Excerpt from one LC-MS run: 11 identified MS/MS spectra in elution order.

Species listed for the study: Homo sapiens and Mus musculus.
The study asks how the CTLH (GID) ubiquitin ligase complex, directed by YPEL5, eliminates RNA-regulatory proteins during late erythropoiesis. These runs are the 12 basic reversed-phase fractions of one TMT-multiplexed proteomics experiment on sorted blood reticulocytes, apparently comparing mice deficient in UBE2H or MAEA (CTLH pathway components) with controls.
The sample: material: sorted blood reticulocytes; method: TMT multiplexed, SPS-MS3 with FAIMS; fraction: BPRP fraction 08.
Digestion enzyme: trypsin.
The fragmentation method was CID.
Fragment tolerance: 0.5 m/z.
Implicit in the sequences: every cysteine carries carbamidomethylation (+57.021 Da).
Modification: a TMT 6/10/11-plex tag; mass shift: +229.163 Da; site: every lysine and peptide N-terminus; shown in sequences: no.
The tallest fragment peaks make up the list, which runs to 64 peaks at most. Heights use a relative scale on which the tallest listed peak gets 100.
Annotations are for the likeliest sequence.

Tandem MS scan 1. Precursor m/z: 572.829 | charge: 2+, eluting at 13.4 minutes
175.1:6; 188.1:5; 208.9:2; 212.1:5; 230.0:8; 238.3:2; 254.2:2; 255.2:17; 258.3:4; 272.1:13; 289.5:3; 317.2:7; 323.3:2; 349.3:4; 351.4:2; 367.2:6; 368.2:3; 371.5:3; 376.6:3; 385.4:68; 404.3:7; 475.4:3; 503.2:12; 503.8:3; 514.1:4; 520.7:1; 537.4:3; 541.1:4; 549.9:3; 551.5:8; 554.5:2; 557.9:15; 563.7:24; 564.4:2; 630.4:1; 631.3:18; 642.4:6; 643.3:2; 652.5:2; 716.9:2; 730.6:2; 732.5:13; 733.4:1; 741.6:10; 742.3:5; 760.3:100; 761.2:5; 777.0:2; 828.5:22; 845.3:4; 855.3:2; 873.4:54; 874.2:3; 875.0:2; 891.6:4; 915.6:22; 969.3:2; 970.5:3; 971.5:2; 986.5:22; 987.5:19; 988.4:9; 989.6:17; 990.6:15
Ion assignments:
175.1  y1 +R
272.1  y2 +P
385.4  y3 +I
514.1  y4 +E
642.4  y5 +Q
741.6  y6 +V
828.5  y7 +S
317.2  b1 +S
404.3  b2 +S
503.2  b3 +V
631.3  b4 +Q
760.3  b5 +E
873.4  b6 +I
970.5  b7 +P
255.2  y2-17
367.2  y3-18
475.4  a3
732.5  a5
563.7  precursor-18^2
643.3  y5 iso1
761.2  b5 iso1
971.5  b7 iso1
Best hit: SSVQEIPR, 99%
Cleavages seen: 7 of 7
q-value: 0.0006
Order not shown by the fragments: none

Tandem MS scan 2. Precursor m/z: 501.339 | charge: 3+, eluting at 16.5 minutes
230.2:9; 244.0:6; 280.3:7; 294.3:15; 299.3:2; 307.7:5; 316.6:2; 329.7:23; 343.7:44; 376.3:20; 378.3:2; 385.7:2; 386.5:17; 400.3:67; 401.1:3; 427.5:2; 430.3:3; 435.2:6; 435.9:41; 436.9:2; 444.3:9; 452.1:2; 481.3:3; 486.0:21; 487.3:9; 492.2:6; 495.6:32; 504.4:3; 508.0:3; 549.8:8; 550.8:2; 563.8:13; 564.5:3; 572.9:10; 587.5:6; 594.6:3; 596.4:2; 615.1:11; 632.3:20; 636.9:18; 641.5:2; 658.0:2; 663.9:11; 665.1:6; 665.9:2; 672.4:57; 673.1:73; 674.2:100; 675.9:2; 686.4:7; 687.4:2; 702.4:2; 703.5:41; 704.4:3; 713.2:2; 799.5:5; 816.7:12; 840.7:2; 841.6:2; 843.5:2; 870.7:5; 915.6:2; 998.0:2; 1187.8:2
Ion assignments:
376.3  y1 +K
504.4  y2 +Q
632.3  y3 +Q
703.5  y4 +A
816.7  y5 +I
915.6  y6 +V
587.5  b1 +K
294.3  b1^2
343.7  b2^2 +V
400.3  b3^2 +I
870.7  b4 +A
435.9  b4^2
563.8  b6^2 +QQ
487.3  y2-17
495.6  precursor-18^3
704.4  y4 iso1
Best hit: KVIAQQK, 99%
Cleavages seen: 6 of 6
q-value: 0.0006
Order not shown by the fragments: none

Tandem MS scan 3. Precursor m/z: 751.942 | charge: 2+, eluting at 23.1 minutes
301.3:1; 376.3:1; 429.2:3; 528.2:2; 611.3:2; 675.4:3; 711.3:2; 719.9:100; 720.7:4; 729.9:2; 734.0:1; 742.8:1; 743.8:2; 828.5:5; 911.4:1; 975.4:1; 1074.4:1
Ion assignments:
376.3  y1 +K
828.5  y6
429.2  b2 +AQ
675.4  b4 +VM[+15.9949]
743.8  precursor-17^2
Best hit: AQVM[+15.9949]PNGALK, 90%
Cleavages seen: 3 of 9
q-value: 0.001
Order not shown by the fragments: A1-Q2, V3-M4, P5-L9

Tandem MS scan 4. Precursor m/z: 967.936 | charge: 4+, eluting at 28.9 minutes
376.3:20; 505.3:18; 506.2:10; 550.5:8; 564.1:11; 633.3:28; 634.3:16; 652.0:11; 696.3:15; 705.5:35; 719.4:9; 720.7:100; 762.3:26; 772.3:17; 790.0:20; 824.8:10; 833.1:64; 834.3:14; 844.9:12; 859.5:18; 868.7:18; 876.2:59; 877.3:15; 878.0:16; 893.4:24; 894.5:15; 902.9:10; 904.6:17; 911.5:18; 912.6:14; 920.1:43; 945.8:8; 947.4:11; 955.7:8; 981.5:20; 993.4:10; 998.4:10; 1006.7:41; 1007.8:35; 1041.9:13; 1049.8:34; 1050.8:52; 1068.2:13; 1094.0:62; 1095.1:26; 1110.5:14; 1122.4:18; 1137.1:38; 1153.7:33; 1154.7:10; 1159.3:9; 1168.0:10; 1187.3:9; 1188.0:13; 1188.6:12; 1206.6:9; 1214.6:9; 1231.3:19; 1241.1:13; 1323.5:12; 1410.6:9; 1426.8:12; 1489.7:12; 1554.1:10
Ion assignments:
376.3  y1 +K
505.3  y2 +E
633.3  y3 +Q
762.3  y4 +E
893.4  y5 +M
1214.6  y8 +SYA
876.2  y14^2
1006.7  y17^2 +SSS
1049.8  y18^2 +S
1137.1  y20^2 +SS
1231.3  y22^2 +ST
1206.6  b12
1241.1  b26^2
1554.1  b32^2
1188.6  b12-18
894.5  y5 iso1
Best hit: TSGSGTPSGSSADSSTSSSSSSSGAFSSSYAMEQEK, 90%
Cleavages seen: 13 of 35
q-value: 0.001
Order not shown by the fragments: T1-A12, D13-S14, S15-T16, S23-F26, S29-A31

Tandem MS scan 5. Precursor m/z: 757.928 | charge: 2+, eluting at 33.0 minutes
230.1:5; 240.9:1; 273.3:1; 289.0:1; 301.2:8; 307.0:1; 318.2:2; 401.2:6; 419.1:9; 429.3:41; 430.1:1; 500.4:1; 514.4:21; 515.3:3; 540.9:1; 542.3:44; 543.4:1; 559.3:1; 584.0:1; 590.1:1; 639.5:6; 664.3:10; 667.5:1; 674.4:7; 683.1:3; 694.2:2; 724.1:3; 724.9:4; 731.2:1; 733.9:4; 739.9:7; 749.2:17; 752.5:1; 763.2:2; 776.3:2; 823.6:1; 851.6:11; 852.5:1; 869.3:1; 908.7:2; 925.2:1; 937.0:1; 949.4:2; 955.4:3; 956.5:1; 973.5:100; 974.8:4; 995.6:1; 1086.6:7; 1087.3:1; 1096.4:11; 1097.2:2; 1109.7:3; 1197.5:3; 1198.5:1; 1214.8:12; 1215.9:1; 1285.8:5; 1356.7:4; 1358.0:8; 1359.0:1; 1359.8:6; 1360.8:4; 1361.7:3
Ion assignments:
664.3  y7
973.5  y10 +PIV
1086.6  y11 +I
1214.8  y12 +Q
301.2  b1 +A
429.3  b2 +Q
542.3  b3 +I
639.5  b4 +P
851.6  b6 +IV
995.6  b8 +GS
1109.7  b9 +N
955.4  y10-18
401.2  a2
514.4  a3
749.2  precursor-18^2
430.1  b2 iso1
543.4  b3 iso1
852.5  b6 iso1
1215.9  y12 iso1
Best hit: AQIPIVGSNGSSR, 99%
Cleavages seen: 7 of 12
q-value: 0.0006
Order not shown by the fragments: I5-V6, G7-S8, G10-R13

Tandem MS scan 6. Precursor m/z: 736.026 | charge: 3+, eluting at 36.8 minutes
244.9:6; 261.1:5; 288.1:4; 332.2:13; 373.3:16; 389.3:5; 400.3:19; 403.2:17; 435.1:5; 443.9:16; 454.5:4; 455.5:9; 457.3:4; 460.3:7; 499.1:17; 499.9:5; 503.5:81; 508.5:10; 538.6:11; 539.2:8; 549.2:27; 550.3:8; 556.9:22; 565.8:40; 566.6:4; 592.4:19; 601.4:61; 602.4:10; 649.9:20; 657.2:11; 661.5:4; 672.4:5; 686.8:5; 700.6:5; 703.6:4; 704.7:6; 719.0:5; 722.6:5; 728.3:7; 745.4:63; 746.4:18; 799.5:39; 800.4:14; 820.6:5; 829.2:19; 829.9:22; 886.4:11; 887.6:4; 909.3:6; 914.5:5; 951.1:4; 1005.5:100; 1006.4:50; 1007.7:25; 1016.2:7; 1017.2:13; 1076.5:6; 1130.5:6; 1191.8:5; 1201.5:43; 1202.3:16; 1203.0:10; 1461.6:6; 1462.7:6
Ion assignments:
288.1  y2 +LR
389.3  y3 +T
549.2  y4 +C
745.4  y6 +PV
373.3  y6^2
1005.5  y8 +PY
503.5  y8^2
1076.5  y9 +A
538.6  y9^2
657.2  b5
799.5  b7 +AA
400.3  b7^2
886.4  b8 +S
443.9  b8^2
508.5  b9^2 +E
1130.5  b10 +D
565.8  b10^2
1201.5  b11 +A
601.4  b11^2
649.9  b12^2 +P
1461.6  b13 +Y
829.2  b15^2 +PV
909.3  b16^2 +C
556.9  b10-18^2
592.4  b11-18^2
951.1  b17-18^2
550.3  y4 iso1
746.4  y6 iso1
800.4  b7 iso1
1006.4  y8 iso1
1202.3  b11 iso1
1462.7  b13 iso1
Best hit: GPASDAASEDAPYPVCTLR, 99%
Cleavages seen: 11 of 18
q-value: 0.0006
Order not shown by the fragments: G1-D5, P14-V15, L18-R19

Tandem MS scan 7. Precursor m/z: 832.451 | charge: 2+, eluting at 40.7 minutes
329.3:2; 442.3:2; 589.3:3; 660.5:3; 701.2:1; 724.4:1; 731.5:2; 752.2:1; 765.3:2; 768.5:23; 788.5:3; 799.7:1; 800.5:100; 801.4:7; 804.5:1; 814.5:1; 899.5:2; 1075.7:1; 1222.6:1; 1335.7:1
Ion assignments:
329.3  b1 +V
442.3  b2 +I
589.3  b3 +F
899.5  b5 +YM[+15.9949]
Best hit: VIFYM[+15.9949]GAM[+15.9949]NK, 90%
Cleavages seen: 4 of 9
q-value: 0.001
Order not shown by the fragments: Y4-M5, G6-K10

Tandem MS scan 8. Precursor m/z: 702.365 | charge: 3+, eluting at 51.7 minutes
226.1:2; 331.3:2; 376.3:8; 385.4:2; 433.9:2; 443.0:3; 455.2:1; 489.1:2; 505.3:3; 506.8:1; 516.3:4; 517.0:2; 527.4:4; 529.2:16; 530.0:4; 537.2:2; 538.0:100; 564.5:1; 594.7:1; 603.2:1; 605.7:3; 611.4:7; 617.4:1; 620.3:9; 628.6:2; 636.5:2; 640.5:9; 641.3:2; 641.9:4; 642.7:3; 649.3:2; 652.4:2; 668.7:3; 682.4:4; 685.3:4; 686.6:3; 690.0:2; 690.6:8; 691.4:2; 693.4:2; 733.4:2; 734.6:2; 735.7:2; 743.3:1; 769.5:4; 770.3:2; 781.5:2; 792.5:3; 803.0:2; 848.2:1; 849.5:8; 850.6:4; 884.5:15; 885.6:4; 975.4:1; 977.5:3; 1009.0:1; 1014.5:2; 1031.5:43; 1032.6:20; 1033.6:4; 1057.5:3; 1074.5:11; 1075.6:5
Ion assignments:
376.3  y1 +K
505.3  y2 +E
620.3  y3 +D
849.5  y5 +ND
977.5  y6 +Q
1074.5  y7 +P
538.0  y7^2
611.4  y8^2 +F
527.4  b3 +TPV
640.5  b4 +L
769.5  b5 +E
884.5  b6 +D
1031.5  b7 +F
516.3  b7^2
1057.5  y7-17
529.2  y7-17^2 or y7-18^2
850.6  y5 iso1
885.6  b6 iso1
1032.6  b7 iso1
1075.6  y7 iso1
Best hit: TPVLEDFPQNDDEK, 99%
Cleavages seen: 10 of 13
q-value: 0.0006
Order not shown by the fragments: T1-V3, N10-D11

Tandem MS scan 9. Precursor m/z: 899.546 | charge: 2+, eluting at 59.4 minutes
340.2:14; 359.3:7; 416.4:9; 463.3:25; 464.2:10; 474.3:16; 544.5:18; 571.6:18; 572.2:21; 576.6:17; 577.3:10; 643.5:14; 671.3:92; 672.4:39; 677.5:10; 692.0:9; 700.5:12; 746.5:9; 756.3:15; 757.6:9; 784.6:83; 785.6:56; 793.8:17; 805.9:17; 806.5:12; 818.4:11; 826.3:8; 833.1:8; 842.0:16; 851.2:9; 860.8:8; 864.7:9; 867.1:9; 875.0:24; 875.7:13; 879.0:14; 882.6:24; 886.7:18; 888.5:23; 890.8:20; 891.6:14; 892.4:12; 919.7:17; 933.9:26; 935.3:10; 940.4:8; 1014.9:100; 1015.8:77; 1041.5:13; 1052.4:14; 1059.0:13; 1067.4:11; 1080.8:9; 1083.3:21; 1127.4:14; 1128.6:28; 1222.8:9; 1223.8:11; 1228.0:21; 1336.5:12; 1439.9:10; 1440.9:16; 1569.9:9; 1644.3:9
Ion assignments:
463.3  y2 +SK
576.6  y3 +I
746.5  y5 +AV
860.8  y6 +N
1014.9  y8 +PG
692.0  y12^2
1439.9  y13 +G
416.4  b2 +EG
572.2  b4 +GV
671.3  b5 +V
784.6  b6 +L
1222.8  b11
544.5  a4
643.5  a5
890.8  precursor-18^2
464.2  y2 iso1
672.4  b5 iso1
1015.8  y8 iso1
Best hit: EGGVVLPGNAVISK, 99%
Cleavages seen: 9 of 13
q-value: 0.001
Order not shown by the fragments: G3-V4, P7-G8, A10-V11, S13-K14

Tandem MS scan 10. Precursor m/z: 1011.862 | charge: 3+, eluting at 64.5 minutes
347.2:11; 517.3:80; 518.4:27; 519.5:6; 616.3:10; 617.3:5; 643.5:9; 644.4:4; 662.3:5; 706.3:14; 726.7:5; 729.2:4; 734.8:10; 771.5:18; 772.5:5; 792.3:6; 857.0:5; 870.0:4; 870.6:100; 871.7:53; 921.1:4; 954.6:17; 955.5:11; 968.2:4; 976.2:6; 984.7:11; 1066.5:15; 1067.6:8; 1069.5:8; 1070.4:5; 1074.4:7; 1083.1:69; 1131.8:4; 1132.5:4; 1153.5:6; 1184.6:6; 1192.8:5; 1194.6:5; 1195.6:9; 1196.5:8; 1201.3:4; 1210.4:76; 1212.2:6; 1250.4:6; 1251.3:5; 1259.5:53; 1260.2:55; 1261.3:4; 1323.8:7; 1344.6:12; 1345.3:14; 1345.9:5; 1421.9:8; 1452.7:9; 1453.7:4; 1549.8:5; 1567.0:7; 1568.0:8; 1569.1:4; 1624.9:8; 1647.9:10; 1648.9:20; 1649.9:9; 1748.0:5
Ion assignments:
347.2  y3 +TAR
517.3  y5 +GI
616.3  y6 +V
954.6  y9 +PQL
1069.5  y10 +D
1184.6  y11 +D
706.3  y13^2 +PE
734.8  y14^2 +G
984.7  y18^2
1132.5  y21^2 +VPV
643.5  b4
771.5  b5 +Q
870.6  b6 +V
1066.5  b8 +PV
1194.6  b9 +Q
1567.0  b12 +QED
1259.5  b21^2
1344.6  b23^2 +GI
1549.8  b12-17
518.4  y5 iso1
617.3  y6 iso1
644.4  b4 iso1
772.5  b5 iso1
871.7  b6 iso1
955.5  y9 iso1
1067.6  b8 iso1
1070.4  y10 iso1
1568.0  b12 iso1
Best hit: QATIQVPVQQEDGPEDDPQLVGITAR, 99%
Cleavages seen: 13 of 25
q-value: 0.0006
Order not shown by the fragments: Q1-I4, P7-V8, Q10-D12, P14-E15, P18-L20, G22-I23, T24-R26

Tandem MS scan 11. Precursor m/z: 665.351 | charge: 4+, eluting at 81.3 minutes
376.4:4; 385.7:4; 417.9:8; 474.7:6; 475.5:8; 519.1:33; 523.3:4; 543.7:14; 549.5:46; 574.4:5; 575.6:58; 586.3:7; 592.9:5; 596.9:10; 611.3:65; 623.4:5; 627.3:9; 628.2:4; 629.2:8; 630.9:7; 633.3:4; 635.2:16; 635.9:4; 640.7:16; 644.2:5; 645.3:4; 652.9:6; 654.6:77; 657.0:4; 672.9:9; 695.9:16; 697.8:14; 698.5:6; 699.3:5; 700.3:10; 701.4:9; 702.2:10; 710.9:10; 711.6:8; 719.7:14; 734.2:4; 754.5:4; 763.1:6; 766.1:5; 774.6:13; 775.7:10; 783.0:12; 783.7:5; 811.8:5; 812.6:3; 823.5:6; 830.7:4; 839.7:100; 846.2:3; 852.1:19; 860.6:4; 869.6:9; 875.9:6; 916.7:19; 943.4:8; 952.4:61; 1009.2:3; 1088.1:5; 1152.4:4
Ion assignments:
596.9  y8^2
697.8  y10^2 +DS
754.5  y11^2 +L
811.8  y12^2 +D
869.6  y13^2 +D
627.3  b5
774.6  b6 +F
519.1  b8^2 +FD
628.2  b5 iso1
Best hit: GIGGIFFDDLDSPSKEEAFR, 90%
Cleavages seen: 7 of 19
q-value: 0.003
Order not shown by the fragments: G1-I5, D11-S12, P13-R20